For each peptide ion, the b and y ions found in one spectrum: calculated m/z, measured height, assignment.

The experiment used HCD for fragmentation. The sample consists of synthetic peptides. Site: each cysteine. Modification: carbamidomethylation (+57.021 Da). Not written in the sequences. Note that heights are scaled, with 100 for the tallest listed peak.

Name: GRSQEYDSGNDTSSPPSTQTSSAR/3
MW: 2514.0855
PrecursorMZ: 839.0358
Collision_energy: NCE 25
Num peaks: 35
175.1190 1 y1
214.1299 1 b2
246.1561 1 y2
333.1881 1 y3
420.2201 1 y4
467.7331 3 y9^2
516.2595 100 y10^2
521.2678 4 y5
547.7285 1 b10^2
558.2631 2 b5
559.7755 10 y11^2
605.2420 3 b11^2
649.3264 3 y6
655.7658 10 b12^2
699.2819 2 b13^2
721.3264 4 b6
742.7979 3 b14^2
750.3741 5 y7
791.3242 2 b15^2
836.3533 5 b7
837.4061 4 y8
839.8506 13 b16^2
840.3770 15 y17^2
923.3854 3 b8
934.4589 15 y9
980.4068 2 b9
1031.5116 41 y10
1094.4497 3 b10
1118.5437 8 y11
1205.5757 5 y12
1209.4767 2 b11
1306.6233 1 y13
1310.5244 2 b12
1397.5564 3 b13
1484.5884 13 b14

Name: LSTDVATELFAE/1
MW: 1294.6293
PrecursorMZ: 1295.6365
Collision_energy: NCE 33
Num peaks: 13
148.0604 7 y1
201.1234 30 b2
219.0975 10 y2
302.1711 4 b3
366.1660 19 y3
417.1980 100 b4
479.2500 6 y4
516.2664 50 b5
587.3035 29 b6
688.3512 16 b7
817.3938 45 b8
930.4778 15 b9
1077.5463 3 b10

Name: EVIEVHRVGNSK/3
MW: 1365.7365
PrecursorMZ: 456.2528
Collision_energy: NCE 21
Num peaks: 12
147.1128 3 y1
229.1183 14 b2
330.6930 6 y6^2
399.2225 21 y7^2
432.2403 2 b7^2
448.7567 35 y8^2
504.2776 9 y5
513.2780 57 y9^2
569.8200 100 y10^2
570.3134 58 b5
610.8228 5 b11^2
619.3542 4 y11^2

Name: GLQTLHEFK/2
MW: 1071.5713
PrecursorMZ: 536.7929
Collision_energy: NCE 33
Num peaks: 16
147.1128 72 y1
171.1128 79 b2
294.1812 57 y2
299.1714 28 b3
400.2191 19 b4
423.2238 35 y3
451.7402 40 y7^2
508.2822 26 y8^2
513.3031 3 b5
560.2827 69 y4
650.3621 10 b6
673.3668 39 y5
774.4145 100 y6
779.4046 18 b7
902.4730 48 y7
926.4730 9 b8

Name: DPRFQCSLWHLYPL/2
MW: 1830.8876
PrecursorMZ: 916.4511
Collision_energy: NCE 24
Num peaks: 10
132.1019 1 y1
229.1547 11 y2
392.2180 6 y3
642.3610 2 y5
664.3036 7 b10^2
720.8457 16 b11^2
802.3774 32 b12^2
828.4403 2 y6
858.9376 100 y13^2
1190.5411 1 b9

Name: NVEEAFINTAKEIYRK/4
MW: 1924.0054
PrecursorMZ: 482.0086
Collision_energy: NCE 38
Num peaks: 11
147.1128 100 y1
214.1186 26 b2
466.2773 22 y3
504.7955 16 y8^2
561.8170 42 y9^2
579.3613 27 y4
618.3589 28 y10^2
708.4039 51 y5
836.4988 20 y6
1008.5837 12 y8
1122.6266 12 y9

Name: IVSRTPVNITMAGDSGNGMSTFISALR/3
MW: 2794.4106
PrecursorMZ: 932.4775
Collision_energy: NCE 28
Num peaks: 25
175.1190 100 y1
213.1598 21 b2
434.2560 25 b8^2
446.2722 80 y4
456.2929 22 b4
490.7980 30 b9^2
541.3218 41 b10^2
557.3406 20 b5
559.3562 27 y5
706.4246 32 y6
753.4617 20 b7
807.4723 22 y7
857.4330 26 b17^2
867.5047 52 b8
894.5043 78 y8
980.5887 22 b9
1025.5448 44 y9
1082.5663 74 y10
1196.6093 35 y11
1212.6769 30 b11
1253.6307 44 y12
1341.6705 22 y26^2
1455.7625 46 b14
1512.7111 37 y15
1583.7483 26 y16

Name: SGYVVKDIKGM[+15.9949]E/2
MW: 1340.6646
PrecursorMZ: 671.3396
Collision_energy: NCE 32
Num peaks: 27
145.0608 2 b2
148.0604 3 y1
295.0958 7 y2
308.1241 100 b3
352.1173 11 y3
407.1925 47 b4
418.7128 7 y7^2
468.2469 6 y8^2
480.2122 16 y4
495.7846 1 b9^2
506.2609 10 b5
517.7812 12 y9^2
524.2953 4 b10^2
593.2963 13 y5
597.8130 5 b11^2
599.3128 8 y10^2
627.8235 4 y11^2
634.3559 1 b6
708.3232 17 y6
749.3828 13 b7
836.4182 29 y7
862.4669 9 b8
935.4866 25 y8
990.5618 3 b9
1034.5551 6 y9
1047.5834 2 b10
1197.6184 1 y10

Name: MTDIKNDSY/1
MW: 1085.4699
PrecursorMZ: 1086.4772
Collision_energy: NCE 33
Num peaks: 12
233.0954 10 b2
269.1132 1 y2
348.1224 100 b3
461.2065 17 b4
498.1831 2 y4
589.3014 4 b5
626.2780 47 y5
703.3444 17 b6
739.3621 15 y6
818.3713 17 b7
854.3890 4 y7
905.4033 7 b8

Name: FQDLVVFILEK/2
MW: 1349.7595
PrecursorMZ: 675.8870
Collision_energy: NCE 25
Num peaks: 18
147.1128 8 y1
276.1343 61 b2
276.1554 9 y2
389.2395 18 y3
391.1612 35 b3
502.3235 9 y4
504.2453 15 b4
602.3528 9 y10^2
603.3137 10 b5
649.3920 26 y5
702.3821 5 b6
748.4603 44 y6
847.5287 44 y7
849.4505 3 b7
960.6129 21 y8
962.5346 5 b8
1075.6398 100 y9
1203.6984 2 y10